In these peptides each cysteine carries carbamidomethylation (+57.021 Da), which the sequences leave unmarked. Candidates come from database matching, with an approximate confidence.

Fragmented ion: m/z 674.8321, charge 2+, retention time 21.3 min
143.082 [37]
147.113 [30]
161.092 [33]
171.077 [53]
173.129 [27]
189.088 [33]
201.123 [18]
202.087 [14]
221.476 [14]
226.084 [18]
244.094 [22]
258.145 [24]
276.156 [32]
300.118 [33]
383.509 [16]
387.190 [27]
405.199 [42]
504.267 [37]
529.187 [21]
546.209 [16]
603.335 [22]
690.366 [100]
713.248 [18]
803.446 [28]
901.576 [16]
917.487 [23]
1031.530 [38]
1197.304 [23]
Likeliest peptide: STENNISVVEEK
Conf.: near certain, 99%
Alternatives: none found
Calculated mass: 1347.6518 Da | Backbone bonds with an ion: 10 of 11 | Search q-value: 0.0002 | Stretches of unproven order: S1-T2
Assigned peaks: y1+ at 147.11, a2+ at 161.09, b2-H2O+ at 171.08, int. IS-CO at 173.13, b2+ at 189.09, int. IS at 201.12, int. EN-H2O at 226.08, int. EN at 244.09, y2-H2O+ at 258.15, y2+ at 276.16, b3-H2O+ at 300.12, y3-H2O+ at 387.19, y3+ at 405.20, y4+ at 504.27, b5-NH3+ at 529.19, b5+ at 546.21, y5+ at 603.34, y6+ at 690.37, y7+ at 803.45, y8+ at 917.49, y9+ at 1031.53

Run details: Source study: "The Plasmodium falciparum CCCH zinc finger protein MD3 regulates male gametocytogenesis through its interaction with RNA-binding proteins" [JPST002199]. Conditions of this sample: organism: Plasmodium falciparum. Proteolysis: trypsin. The spectra were recorded with HCD fragmentation.